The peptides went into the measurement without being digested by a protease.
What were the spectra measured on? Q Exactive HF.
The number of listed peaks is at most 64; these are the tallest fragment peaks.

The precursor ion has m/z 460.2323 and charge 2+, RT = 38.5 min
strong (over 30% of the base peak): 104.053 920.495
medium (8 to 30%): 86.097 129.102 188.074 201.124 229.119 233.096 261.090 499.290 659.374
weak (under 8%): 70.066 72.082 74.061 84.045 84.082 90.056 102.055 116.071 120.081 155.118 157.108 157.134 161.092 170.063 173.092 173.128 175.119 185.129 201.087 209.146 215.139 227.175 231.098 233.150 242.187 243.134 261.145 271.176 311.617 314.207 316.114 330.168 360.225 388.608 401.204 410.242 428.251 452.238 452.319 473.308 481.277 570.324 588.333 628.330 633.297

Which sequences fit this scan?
{"MEADLKAAA": 0.99}

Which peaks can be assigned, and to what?
84.05,imm E-18
84.08,imm K-17
86.10,imm L/I
90.06,y1
102.06,imm E
104.05,imm M
161.09,y2
233.10,a2
261.09,b2
271.18,internal KAA
316.11,internal EAD
360.23,y4
428.25,internal ADLK
473.31,y5
570.32,y6-18
588.33,y6
659.37,y7

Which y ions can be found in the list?
y1, y2, y4, y5, y6 and y7.

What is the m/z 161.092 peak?
The peak at m/z 161.092 is assigned to y2, which represents the last 2 residues (AA), charge 1+.

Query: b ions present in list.
b2.

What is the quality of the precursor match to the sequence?
+2.2 ppm, based on a calculated m/z of 460.2313.